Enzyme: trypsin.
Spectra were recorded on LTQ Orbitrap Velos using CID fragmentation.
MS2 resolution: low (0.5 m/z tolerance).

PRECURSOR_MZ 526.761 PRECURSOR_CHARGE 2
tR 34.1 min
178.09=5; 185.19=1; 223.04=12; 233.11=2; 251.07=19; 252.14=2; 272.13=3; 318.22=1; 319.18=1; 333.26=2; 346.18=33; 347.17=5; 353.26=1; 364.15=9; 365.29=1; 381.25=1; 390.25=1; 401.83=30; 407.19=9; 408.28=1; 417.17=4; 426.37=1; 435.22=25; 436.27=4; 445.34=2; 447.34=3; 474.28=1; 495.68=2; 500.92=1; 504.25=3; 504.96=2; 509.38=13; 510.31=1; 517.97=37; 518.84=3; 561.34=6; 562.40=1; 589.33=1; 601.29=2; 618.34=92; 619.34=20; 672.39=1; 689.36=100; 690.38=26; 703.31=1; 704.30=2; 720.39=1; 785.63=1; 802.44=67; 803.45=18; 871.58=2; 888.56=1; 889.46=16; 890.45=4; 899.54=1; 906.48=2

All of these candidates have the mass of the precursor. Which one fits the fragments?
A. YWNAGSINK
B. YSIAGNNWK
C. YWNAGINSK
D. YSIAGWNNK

The peptide is YSIAGNNWK (B).

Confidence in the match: very high, 99%
Fragment matches:
y2: 333.26
y3: 447.34
y4: 561.34
y5: 618.34
y6: 689.36
y7: 802.44
y7²⁺: 401.83
y8: 889.46
b2: 251.07
b3: 364.15
b4: 435.22
b2-H2O: 233.11
b3-H2O: 346.18
b4-H2O: 417.17
a2: 223.04
a4: 407.19
precursor-H2O²⁺: 517.97
b3 13C: 365.29
y4 13C: 562.40
y5 13C: 619.34
y6 13C: 690.38
y7 13C: 803.45
y8 13C: 890.45